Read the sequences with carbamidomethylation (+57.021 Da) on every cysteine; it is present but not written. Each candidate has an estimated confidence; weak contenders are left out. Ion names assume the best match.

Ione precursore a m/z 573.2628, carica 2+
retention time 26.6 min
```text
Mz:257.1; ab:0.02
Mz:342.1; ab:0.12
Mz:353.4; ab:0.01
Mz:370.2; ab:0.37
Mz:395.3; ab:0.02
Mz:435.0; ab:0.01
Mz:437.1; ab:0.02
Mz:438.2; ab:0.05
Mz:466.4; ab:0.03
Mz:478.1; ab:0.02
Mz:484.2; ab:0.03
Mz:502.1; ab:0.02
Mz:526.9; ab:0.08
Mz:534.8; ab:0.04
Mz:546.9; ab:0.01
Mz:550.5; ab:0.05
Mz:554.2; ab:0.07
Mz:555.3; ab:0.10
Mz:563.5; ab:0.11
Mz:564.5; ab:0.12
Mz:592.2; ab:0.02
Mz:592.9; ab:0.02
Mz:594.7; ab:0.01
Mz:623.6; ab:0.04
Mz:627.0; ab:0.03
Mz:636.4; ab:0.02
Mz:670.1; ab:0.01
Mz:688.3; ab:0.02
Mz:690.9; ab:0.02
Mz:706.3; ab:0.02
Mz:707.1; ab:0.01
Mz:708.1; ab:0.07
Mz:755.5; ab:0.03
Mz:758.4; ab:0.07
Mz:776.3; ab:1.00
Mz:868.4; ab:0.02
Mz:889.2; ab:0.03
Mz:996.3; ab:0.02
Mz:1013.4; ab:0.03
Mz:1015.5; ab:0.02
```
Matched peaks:
- 592.2: y9
- 776.3: y11 +PS
- 889.2: y12 +I
- 257.1: b3 +AAN
- 370.2: b4 +I
- 554.2: b6 +PS
- 755.5: b9 +GGS
- 1013.4: b13
- 758.4: y11-18
- 996.3: b13-17
- 342.1: a4
- 564.5: p-18^2+
Suggested sequence: AANIPSGGSGGGSGG (0.99)
Matched intensity: 67%; Bonds covered: 5 of 14; Protein match: Uncharacterized protein (NPIL_72661, A0A8X6MMH5); Organism: Nephila pilipes; Termini: one end was not made by the enzyme

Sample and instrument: Sample: Nephila pilipes. Experimental condition: material: dragline silk. Digestion enzyme: trypsin. Instrument | LTQ Orbitrap. Low-resolution MS/MS; allow 0.5 m/z on fragment masses.